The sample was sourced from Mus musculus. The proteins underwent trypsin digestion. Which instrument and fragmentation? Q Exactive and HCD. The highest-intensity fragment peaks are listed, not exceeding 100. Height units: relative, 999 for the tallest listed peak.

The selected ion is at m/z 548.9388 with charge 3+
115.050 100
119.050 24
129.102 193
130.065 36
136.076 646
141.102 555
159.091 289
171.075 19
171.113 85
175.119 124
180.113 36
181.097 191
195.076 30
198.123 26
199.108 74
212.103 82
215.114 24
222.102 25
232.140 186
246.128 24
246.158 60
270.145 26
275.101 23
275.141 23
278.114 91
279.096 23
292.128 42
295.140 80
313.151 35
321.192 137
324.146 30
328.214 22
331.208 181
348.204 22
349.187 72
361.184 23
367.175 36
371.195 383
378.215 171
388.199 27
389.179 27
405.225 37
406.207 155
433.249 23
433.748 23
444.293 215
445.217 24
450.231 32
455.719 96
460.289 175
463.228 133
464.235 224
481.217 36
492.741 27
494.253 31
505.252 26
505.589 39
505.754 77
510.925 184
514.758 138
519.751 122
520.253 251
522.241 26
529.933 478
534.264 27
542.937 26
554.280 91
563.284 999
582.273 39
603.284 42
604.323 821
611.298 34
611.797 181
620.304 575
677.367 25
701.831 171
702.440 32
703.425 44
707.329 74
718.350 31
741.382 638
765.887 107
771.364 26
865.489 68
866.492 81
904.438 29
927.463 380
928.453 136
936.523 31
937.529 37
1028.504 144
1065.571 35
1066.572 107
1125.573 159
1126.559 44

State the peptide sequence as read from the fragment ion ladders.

With m/z 548.9388 and charge 3+, the precursor has a neutral mass of 1643.795 Da.

From the C-terminus, the y series, with water plus one proton (19.018) as its origin:
y1 175.119: +156.101 = R
y2 232.140: +57.021 = G
y3 331.208: +99.068 = V
y4 444.293: +113.085 = L/I
y5 604.323: +160.030 = C(+57.02)
y6 741.382: +137.059 = H
y7 927.463: +186.081 = W
y8 1028.504: +101.041 = T
y9 1125.573: +97.069 = P
Last y ion to whole peptide (MH+): 519.23 = a stretch of undetermined residues

b ions: N-terminus first, starting mass one proton (1.007):
b 406.207: +405.200 = a stretch of undetermined residues
b 520.253: +114.046 = N
b 718.350: +198.097 = tentatively P + T, order unknown
b 904.438: +186.088 = W

Putting the steps together: (405.200 Da)NPTWHC[Carbamidomethyl]LVGR. This is not a full sequence. Any L could be I.

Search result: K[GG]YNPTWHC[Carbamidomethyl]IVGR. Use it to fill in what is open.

K[GG]Y weighs 405.201, for the gap of 405.200.
Whole peptide: calculated 1643.799 Da, measured 1643.795.

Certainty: 99%
Interpreted peaks: 136.076 = Imm-Y, 159.091 = Imm-W, 171.113 = int(PT-28), 175.119 = y(1), 181.097 = int(PT-18), 199.108 = int(PT), 212.103 = int(NP), 215.114 = y(2)-17, 232.140 = y(2), 278.114 = int(YN), 295.140 = int(NPT-18), 313.151 = int(NPT), 324.146 = int(WH), 331.208 = y(3), 371.195 = y(6)^2, 378.215 = a(2), 388.199 = b(2)-18, 389.179 = b(2)-17, 406.207 = b(2), 444.293 = y(4), 455.719 = y(7)-17^2, 464.235 = y(7)^2, 505.754 = y(8)-18^2, 514.758 = y(8)^2, 520.253 = b(3), 542.937 = p-18^3, 554.280 = y(9)-18^2, 563.284 = y(9)^2, 604.323 = y(5), 611.298 = y(10)-18^2, 611.797 = y(10)-17^2, 620.304 = y(10)^2, 701.831 = y(11)^2, 718.350 = b(5), 741.382 = y(6), 904.438 = b(6), 927.463 = y(7), 1028.504 = y(8), 1125.573 = y(9)